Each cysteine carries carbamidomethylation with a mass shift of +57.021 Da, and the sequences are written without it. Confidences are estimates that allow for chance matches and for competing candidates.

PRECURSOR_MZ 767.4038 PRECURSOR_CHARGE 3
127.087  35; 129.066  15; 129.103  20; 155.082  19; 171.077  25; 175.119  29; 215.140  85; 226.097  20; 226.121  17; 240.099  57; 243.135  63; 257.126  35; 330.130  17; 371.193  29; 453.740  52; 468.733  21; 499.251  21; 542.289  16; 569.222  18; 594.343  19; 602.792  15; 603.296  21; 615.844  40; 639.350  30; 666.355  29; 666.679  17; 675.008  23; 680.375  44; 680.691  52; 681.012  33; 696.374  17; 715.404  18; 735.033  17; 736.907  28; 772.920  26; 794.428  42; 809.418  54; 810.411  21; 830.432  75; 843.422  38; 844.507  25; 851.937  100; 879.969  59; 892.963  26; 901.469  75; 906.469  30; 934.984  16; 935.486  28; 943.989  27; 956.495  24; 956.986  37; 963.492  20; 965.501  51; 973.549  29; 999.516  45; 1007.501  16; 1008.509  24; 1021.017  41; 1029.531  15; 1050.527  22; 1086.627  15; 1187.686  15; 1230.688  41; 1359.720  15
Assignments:
175.119: y_1
844.507: y_6
973.549: y_7
1086.627: y_8
1230.688: y_10
615.844: y_10^2+
1359.720: y_11
680.375: y_11^2+
736.907: y_12^2+
794.428: y_13^2+
851.937: y_14^2+
901.469: y_15^2+
965.501: y_16^2+
1029.531: y_17^2+
243.135: b_2
371.193: b_3
499.251: b_4
843.422: y_14-NH3^2+
892.963: y_15-NH3^2+
956.495: y_16-H2O^2+
956.986: y_16-NH3^2+
1021.017: y_17-NH3^2+
215.140: a_2
257.126: internal-QQ
330.130: internal-VDD
Candidate: LEQQVDDLEGSLEQEK[Carbamyl]KIR (0.30); else LEQQVDDLEGSLEQEK[Carbamyl]KLR (0.30); else LEQQVDDLEGSLEQEKK[Carbamyl]IR (0.20); else none of these (0.20)
Neutral mass: 2299.190 Da

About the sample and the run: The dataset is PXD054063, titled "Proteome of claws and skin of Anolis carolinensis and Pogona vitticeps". Organisms in this study: Anolis carolinensis and Pogona vitticeps. Conditions of this sample: material: back skin. Protease: trypsin. Spectra were acquired by HCD fragmentation; the instrument was Orbitrap Exploris 480.